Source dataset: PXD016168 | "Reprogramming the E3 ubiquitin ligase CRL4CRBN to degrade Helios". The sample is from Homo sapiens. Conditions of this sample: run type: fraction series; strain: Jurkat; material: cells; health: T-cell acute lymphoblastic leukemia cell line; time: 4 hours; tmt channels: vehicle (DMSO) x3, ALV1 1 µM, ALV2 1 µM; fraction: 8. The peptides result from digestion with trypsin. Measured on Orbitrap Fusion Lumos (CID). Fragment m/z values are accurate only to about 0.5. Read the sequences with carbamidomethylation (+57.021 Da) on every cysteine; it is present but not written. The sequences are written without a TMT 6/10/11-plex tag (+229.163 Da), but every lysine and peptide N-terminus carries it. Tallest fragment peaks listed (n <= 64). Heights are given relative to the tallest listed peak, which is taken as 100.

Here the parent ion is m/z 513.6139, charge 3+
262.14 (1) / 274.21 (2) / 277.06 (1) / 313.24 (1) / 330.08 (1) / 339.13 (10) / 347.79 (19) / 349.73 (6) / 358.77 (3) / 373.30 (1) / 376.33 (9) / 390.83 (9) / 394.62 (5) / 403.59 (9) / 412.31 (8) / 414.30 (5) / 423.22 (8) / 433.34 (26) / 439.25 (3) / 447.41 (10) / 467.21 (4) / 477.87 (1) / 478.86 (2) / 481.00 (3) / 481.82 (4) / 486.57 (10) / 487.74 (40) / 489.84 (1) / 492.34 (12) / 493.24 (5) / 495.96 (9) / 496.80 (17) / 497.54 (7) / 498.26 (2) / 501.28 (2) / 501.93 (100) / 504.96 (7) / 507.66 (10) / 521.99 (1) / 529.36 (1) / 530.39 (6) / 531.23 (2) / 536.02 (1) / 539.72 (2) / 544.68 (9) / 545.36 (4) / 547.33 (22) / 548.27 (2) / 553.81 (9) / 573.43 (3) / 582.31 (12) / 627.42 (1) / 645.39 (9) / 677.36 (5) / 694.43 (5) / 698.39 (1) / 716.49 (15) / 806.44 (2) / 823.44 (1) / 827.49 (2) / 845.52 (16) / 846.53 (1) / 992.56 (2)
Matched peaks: 376.33 = y1 | 433.34 = y2 | 547.33 = y3 | 274.21 = y3^2+ | 694.43 = y4 | 347.79 = y4^2+ | 823.44 = y5 | 412.31 = y5^2+ | 498.26 = y7^2+ | 645.39 = b5 | 716.49 = b6 | 358.77 = b6^2+ | 845.52 = b7 | 423.22 = b7^2+ | 992.56 = b8 | 496.80 = b8^2+ | 553.81 = b9^2+ | 582.31 = b10^2+ | 530.39 = y3-17 | 677.36 = y4-17 | 349.73 = b6-18^2+ | 827.49 = b7-18 | 414.30 = b7-18^2+ | 487.74 = b8-18^2+ | 573.43 = b10-18^2+ | 507.66 = prec-18^3+ | 531.23 = y3-17 13C | 548.27 = y3 13C | 846.53 = b7 13C
Proposed peptide: SGLGTAEM(ox)NGK
Estimated confidence: high, 99%
Other candidates: none in contention
Modifications: oxidation on M8
Calculated monoisotopic mass: 1537.8176 Da
Precursor mass error: +1.5 ppm
Bonds covered: 7 of 10
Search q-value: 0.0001
Taxon: Homo sapiens
Neutral mass: 1537.820 Da